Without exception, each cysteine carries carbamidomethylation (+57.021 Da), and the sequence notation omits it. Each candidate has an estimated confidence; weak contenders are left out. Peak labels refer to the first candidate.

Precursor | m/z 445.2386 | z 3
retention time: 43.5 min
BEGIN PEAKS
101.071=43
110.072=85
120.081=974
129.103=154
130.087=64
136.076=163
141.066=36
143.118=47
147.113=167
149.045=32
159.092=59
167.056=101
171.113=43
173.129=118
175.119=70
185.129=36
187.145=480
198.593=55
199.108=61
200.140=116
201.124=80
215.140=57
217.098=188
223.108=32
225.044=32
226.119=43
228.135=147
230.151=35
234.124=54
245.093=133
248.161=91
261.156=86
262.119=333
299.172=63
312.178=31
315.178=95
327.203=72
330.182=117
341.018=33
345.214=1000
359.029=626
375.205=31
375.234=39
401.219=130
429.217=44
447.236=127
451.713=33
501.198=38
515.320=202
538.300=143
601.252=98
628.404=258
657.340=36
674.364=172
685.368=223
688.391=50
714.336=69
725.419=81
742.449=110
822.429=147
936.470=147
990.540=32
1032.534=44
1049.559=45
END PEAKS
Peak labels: y(1) +R 175.119; y(3) +SL 375.234; y(4) +Y 538.300; y(5) +F 685.368; y(6) +H 822.429; y(7) +N 936.470; y(8) +I 1049.559; y(8)-NH3 1032.534; internal VIN 327.203; H immonium 110.072; F immonium 120.081; Y immonium 136.076
Assignment: NAVINHFYSLR
ID confidence: 99%
Modifications: none
Calculated mass: 1332.6939 Da
Bond coverage: 7 of 10
Measured neutral mass: 1332.694 Da
Order not fixed by the main ion series: N1-V3, S9-L10

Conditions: Experimental condition: organism: Treponema phagedenis; material: cell pellet. The protease used was trypsin. For these measurements the instrument was Q Exactive.